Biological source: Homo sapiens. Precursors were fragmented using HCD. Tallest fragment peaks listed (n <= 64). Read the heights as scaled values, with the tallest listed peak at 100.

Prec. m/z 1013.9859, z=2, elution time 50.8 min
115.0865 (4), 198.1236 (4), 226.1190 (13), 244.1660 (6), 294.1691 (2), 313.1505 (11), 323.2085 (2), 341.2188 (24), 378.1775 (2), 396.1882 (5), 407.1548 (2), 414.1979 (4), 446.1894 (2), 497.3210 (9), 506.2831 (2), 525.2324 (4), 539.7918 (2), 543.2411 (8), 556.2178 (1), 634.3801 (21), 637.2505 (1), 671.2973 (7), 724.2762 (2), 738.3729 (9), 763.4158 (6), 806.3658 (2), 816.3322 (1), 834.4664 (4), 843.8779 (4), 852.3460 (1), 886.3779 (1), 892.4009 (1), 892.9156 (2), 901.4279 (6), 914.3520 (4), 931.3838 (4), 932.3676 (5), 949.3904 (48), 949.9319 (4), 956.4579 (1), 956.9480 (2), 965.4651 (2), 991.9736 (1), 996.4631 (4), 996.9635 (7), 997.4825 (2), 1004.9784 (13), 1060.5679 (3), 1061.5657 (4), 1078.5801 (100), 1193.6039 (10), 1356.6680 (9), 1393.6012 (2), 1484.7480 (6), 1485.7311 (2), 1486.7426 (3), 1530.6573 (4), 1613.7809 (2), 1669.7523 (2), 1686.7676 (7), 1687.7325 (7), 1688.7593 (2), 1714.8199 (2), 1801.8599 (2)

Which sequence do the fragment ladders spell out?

The neutral mass of the precursor (m/z 1013.9859, 2+) is 2025.957 Da.

y ladder, read from the C-terminal end, beginning with water plus a proton (19.018):
y2 244.1660: +225.1482 = a gap that fits K + P (order open)
y3 341.2188: +97.0528 = P
y4 497.3210: +156.1022 = R
y5 634.3801: +137.0591 = H
y6 763.4158: +129.0357 = E
y7 834.4664: +71.0506 = A
y9 1078.5801: +244.1137 = a gap that fits F + P, or L/I + M (order open)
y10 1193.6039: +115.0238 = D
y11 1356.6680: +163.0641 = Y
y13 1613.7809: +257.1129 = a gap that fits A + W, or E + Q (order open)
y14 1714.8199: +101.0390 = T
y15 1801.8599: +87.0400 = S
Last y -> MH+ (whole peptide): 225.10 = a gap that fits P + Q (order open)

b series, read from the N-terminus, beginning at a proton (1.007):
b2 226.1190: +225.1117 = a gap that fits P + Q (order open)
b3 313.1505: +87.0315 = S
b4 414.1979: +101.0474 = T
b5 543.2411: +129.0432 = E
b6 671.2973: +128.0562 = Q
b8 949.3904: +278.0931 = a gap that fits D + Y, or F + M, or M + M(+15.99) (order open)
b ion 1393.6012: +444.2108 = a gap (residues unknown)
b ion 1530.6573: +137.0561 = H
b ion 1686.7676: +156.1103 = R
The last b ion falls 322.19 short of MH+ minus water, which corresponds to a gap (residues unknown)

These singly charged ions give only part of the sequence: <225.1117>STEQYD<244.1137>AEHRP<225.1482>.

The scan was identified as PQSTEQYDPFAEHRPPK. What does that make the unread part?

225.1117: PQ, 225.111 by calculation
244.1137: PF, 244.121 by calculation
225.1482: PK, 225.148 by calculation
Calculated mass 2025.954 Da; observed 2025.957 Da.

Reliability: 0.99
Annotated peaks: 244.1660 = y2 | 341.2188 = y3 | 497.3210 = y4 | 634.3801 = y5 | 763.4158 = y6 | 834.4664 = y7 | 1078.5801 = y9 | 539.7918 = y9^2 | 1193.6039 = y10 | 1356.6680 = y11 | 1484.7480 = y12 | 1613.7809 = y13 | 1714.8199 = y14 | 1801.8599 = y15 | 901.4279 = y15^2 | 965.4651 = y16^2 | 226.1190 = b2 | 313.1505 = b3 | 414.1979 = b4 | 543.2411 = b5 | 671.2973 = b6 | 949.3904 = b8 | 1393.6012 = b12 | 1530.6573 = b13 | 1686.7676 = b14 | 843.8779 = b14^2 | 892.4009 = b15^2 | 323.2085 = y3-18 | 1060.5679 = y9-18 | 1061.5657 = y9-17 | 892.9156 = y15-17^2 | 956.4579 = y16-18^2 | 956.9480 = y16-17^2 | 396.1882 = b4-18 | 525.2324 = b5-18 | 931.3838 = b8-18 | 932.3676 = b8-17 | 198.1236 = a2 | 1004.9784 = precursor-18^2 | 294.1691 = internal HR | 407.1548 = internal QYD | 446.1894 = internal QSTE | 738.3729 = internal PFAEHR